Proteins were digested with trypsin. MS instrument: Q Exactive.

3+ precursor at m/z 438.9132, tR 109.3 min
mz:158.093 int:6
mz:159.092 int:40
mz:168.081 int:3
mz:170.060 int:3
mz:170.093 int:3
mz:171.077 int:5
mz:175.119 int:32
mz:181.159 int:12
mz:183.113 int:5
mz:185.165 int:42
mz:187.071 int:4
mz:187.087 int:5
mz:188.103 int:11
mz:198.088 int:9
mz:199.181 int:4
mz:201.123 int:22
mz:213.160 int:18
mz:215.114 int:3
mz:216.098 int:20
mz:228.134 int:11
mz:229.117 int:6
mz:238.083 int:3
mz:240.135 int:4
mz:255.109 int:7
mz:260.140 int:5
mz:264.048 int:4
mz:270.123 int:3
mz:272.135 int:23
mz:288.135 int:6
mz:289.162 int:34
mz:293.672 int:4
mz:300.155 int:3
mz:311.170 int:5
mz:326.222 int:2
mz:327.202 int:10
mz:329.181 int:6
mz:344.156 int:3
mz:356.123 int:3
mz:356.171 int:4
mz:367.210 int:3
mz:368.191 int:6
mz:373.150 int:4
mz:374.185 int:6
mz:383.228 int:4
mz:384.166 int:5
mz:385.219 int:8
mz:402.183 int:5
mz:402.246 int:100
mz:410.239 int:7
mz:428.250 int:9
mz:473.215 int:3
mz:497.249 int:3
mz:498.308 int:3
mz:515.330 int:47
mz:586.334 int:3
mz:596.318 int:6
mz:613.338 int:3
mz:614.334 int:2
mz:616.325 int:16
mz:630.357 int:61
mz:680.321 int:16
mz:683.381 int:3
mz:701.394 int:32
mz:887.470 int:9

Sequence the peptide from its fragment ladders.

The uncharged mass of the precursor at m/z 438.9132 (3+) is 1313.718 Da.

y series from the C-terminal end, starting value H2O + H+ (19.018):
y1 175.119: +156.101 = R
y2 289.162: +114.043 = N
y3 402.246: +113.084 = L/I
y4 515.330: +113.084 = L/I
y5 630.357: +115.027 = D
y6 701.394: +71.037 = A
y7 887.470: +186.076 = W
Remaining mass between the last y ion and MH+: 427.26 = a gap, left open

In the b series, reading runs from the N-terminus and begins at a proton (1.007):
b2 213.160: +212.153 = a gap that fits L/I + V (order open)
b3 327.202: +114.042 = N
b4 428.250: +101.048 = T
b5 614.334: +186.084 = W

Putting the steps together: {212.153}NTWADLLNR. This is not a full sequence. L = Leu or Ile.

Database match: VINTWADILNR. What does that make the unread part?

Gap 212.153 -> VI (212.152)
Whole peptide: calculated 1313.709 Da, measured 1313.718.

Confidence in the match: 0.99
Matched peaks: [(402.246, "y3"), (630.357, "y5"), (515.330, "y4"), (185.165, "a2"), (159.092, "imm. W"), (289.162, "y2"), (701.394, "y6"), (175.119, "y1"), (272.135, "y2-NH3"), (201.123, "int DI-CO"), (216.098, "int NT"), (213.160, "b2"), (228.134, "int IN"), (188.103, "int NT-CO"), (327.202, "b3"), (428.250, "b4"), (887.470, "y7"), (198.088, "int NT-H2O"), (385.219, "y3-NH3"), (410.239, "b4-H2O"), (596.318, "b5-H2O"), (158.093, "y1-NH3"), (288.135, "int TW"), (329.181, "int INT"), (229.117, "int DI"), (368.191, "y9(3+)"), (260.140, "int TW-CO"), (311.170, "int INT-H2O"), (187.071, "int AD"), (373.150, "int WAD"), (586.334, "a5"), (683.381, "y6-H2O"), (300.155, "int ADI"), (270.123, "int TW-H2O"), (473.215, "int NTWA"), (498.308, "y4-NH3"), (614.334, "b5")]